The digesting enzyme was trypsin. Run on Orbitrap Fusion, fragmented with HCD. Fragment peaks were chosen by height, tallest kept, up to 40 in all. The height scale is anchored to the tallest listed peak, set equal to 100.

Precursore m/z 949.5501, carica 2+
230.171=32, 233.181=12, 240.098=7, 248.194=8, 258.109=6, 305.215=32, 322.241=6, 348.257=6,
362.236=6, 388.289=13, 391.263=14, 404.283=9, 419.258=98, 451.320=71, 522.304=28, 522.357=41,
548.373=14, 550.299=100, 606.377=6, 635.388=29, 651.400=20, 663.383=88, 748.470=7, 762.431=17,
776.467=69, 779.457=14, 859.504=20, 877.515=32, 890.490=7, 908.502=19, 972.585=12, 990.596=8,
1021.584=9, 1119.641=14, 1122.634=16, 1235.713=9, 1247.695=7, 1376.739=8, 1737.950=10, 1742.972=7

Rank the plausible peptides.
(tmtpro)-NMLLTLEQEAK(tmtpro), confident

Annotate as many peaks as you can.
- y1, 451.320
- y2, 522.357
- y3, 651.400
- y4, 779.457
- y5, 908.502
- y6, 1021.584
- y7, 1122.634
- y8, 1235.713
- b1, 419.258
- b2, 550.299
- b3, 663.383
- b4, 776.467
- b5, 877.515
- b6, 990.596
- b7, 1119.641
- b8, 1247.695
- b9, 1376.739
- y4-NH3, 762.431
- y5-H2O, 890.490
- b5-H2O, 859.504
- b6-H2O, 972.585
- a1, 391.263
- a2, 522.304
- a3, 635.388
- a4, 748.470
- internal EQ-H2O, 240.098
- internal EQ, 258.109
- intact tag, 305.215

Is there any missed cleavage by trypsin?
None present.

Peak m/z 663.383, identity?
The signal at m/z 663.383 is annotated b3: the first 3 residues (NML), charge 1+.